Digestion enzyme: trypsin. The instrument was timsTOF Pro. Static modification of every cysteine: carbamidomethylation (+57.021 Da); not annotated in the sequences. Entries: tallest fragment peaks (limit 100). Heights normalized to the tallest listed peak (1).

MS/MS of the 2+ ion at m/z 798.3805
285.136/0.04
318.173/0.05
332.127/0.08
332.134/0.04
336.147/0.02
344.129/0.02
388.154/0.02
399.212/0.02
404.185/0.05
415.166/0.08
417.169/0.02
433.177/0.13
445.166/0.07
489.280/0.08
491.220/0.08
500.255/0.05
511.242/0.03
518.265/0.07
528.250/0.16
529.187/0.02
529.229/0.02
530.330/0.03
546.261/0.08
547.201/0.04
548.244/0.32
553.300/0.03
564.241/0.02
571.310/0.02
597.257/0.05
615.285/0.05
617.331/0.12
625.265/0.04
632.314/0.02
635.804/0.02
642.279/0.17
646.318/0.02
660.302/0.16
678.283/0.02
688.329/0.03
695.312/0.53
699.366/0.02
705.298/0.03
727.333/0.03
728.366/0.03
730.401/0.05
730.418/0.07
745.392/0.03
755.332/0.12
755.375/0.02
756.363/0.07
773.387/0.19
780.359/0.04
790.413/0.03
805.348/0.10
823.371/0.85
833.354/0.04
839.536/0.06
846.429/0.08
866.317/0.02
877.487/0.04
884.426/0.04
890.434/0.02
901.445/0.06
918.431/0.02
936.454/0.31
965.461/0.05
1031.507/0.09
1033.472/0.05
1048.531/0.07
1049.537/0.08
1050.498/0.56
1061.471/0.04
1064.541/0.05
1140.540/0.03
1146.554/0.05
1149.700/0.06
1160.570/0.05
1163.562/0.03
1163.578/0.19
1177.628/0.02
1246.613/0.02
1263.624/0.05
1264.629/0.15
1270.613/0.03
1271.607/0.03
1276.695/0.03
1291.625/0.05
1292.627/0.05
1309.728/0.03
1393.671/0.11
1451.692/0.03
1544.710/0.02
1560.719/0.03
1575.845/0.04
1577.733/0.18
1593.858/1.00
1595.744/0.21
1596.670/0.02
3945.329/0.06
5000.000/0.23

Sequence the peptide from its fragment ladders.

In neutral form, the 2+ precursor at m/z 798.3805 has a mass of 1594.746 Da.

The y-ion series, read from the C-terminus, with a start of 19.018 (water plus a proton):
y(n) 404.185: +385.167 = a stretch that the mass alone does not identify
y(n) 491.220: +87.035 = S
y(n) 548.244: +57.024 = G
y(n) 695.312: +147.068 = F
y(n) 823.371: +128.059 = Q
y(n) 936.454: +113.083 = L/I
y(n) 1050.498: +114.044 = N
y(n) 1163.578: +113.080 = L/I
y(n) 1264.629: +101.051 = T
y(n) 1393.671: +129.042 = E
From the last y ion to the intact peptide (MH+): 202.08 = maybe A + M, or T + T; order not shown

b ladder from the N-terminus, baseline proton = 1.007:
b(n) 332.127: +331.120 = a stretch that the mass alone does not identify
b(n) 433.177: +101.050 = T
b(n) 546.261: +113.084 = L/I
b(n) 660.302: +114.041 = N
b(n) 773.387: +113.085 = L/I
b(n) 901.445: +128.058 = Q

What the steps support is (202.08 Da)ETLNLQFGS(385.167 Da); they leave the rest open. Leu and Ile weigh the same, so both are written L.

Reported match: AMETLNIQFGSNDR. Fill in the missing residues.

- AM: calculated 202.078, observed 202.08
- NDR: calculated 385.171, observed 385.167
Total: 1594.741 Da calculated, 1594.746 Da from the precursor.

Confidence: 99%
Peak identities:
mz,ion
404.185,y3
491.220,y4
548.244,y5
695.312,y6
823.371,y7
936.454,y8
1050.498,y9
1163.578,y10
1264.629,y11
1393.671,y12
332.127,b3
433.177,b4
546.261,b5
660.302,b6
773.387,b7
901.445,b8
678.283,y6-NH3
1033.472,y9-NH3
1146.554,y10-NH3
1246.613,y11-H2O
688.329,y12-H2O++
415.166,b4-H2O
528.250,b5-H2O
755.375,b7-H2O
756.363,b7-NH3
884.426,b8-NH3
518.265,a5
745.392,a7
1595.744,parent